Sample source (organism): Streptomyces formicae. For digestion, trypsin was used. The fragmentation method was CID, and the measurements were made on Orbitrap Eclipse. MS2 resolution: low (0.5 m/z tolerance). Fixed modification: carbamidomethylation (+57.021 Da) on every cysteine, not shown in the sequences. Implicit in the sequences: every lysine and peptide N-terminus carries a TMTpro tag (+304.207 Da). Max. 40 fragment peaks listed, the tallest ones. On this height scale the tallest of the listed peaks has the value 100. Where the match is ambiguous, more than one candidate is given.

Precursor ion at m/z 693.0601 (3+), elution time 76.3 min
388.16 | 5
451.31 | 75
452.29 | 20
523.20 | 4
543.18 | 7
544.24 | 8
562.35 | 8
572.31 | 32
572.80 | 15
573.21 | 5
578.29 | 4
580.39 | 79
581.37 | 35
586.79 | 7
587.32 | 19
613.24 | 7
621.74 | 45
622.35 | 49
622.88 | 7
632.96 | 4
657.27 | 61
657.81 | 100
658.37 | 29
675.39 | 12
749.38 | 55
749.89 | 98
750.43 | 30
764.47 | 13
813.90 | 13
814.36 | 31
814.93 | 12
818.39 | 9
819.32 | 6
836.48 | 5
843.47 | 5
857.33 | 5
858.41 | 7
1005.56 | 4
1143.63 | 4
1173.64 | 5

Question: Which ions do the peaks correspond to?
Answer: 451.31 = y1 | 452.29 = y1 M+1 | 562.35 = y2-H2O | 572.31 = b8^2 | 580.39 = y2 | 581.37 = y2 M+1 | 621.74 = b9^2 | 657.81 = b10^2 | 675.39 = y3-H2O | 749.89 = b12^2 | 764.47 = y4 | 814.36 = b13^2 | 818.39 = b5 | 819.32 = b5 M+1 | 836.48 = y13^2 | 1143.63 = b8

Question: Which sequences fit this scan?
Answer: TEPDAPEVVAAIEK
Conf.: 0.99

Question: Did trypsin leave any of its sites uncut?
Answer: It has none.

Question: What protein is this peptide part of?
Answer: Glutathione peroxidase (KY5_7782c, A0A291QLT8), residues 145 to 158.

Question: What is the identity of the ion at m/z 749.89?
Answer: The identity of the m/z 749.89 peak is b12^2: the first 12 residues (TEPDAPEVVAAI), charge 2+.